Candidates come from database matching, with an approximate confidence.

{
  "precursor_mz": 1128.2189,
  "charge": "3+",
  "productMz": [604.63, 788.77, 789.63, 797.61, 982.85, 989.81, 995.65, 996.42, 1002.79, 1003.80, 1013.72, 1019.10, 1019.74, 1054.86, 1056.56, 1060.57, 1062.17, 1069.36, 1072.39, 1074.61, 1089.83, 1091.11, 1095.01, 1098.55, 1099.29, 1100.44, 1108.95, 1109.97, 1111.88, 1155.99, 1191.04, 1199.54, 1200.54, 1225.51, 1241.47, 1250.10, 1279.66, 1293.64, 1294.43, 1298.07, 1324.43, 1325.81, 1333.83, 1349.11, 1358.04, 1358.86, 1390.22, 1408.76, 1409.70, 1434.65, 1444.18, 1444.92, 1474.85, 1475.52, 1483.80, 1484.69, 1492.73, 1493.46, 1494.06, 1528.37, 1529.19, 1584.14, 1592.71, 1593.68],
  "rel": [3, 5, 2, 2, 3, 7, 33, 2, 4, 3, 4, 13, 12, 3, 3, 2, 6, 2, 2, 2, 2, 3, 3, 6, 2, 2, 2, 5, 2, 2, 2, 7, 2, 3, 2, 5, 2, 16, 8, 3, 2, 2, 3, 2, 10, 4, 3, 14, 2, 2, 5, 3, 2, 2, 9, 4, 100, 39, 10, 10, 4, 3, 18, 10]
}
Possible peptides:
1. VVEAPATESTSDSSGSSETDKDAQ(deam)TIAISASLVK: 0.30
2. something unlisted: 0.70
Observed mass: 3381.635 Da
Peak annotations: y30 3+ at 995.65, b11 at 1072.39, b22 2+ at 1091.11, y22 2+ at 1098.55, y24 2+ at 1199.54, y25 2+ at 1250.10, y26 2+ at 1293.64, b26 2+ at 1298.07, b27 2+ at 1333.83, y27 2+ at 1358.04, b28 2+ at 1390.22, y28 2+ at 1408.76, y29 2+ at 1444.18, y30-H2O 2+ at 1483.80, y30 2+ at 1492.73, y31 2+ at 1528.37, b17 or y32 2+ at 1592.71

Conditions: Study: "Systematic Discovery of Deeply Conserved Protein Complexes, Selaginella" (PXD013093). The sample material stems from Selaginella moellendorffii. Experimental condition: run type: fraction series; material: green tissue; extract: native protein extract, size exclusion chromatography; fraction: SEC fraction 06. Proteins were cut into peptides with trypsin. Acquisition instrument: Orbitrap Fusion Lumos. Fragment m/z values are accurate only to about 0.5.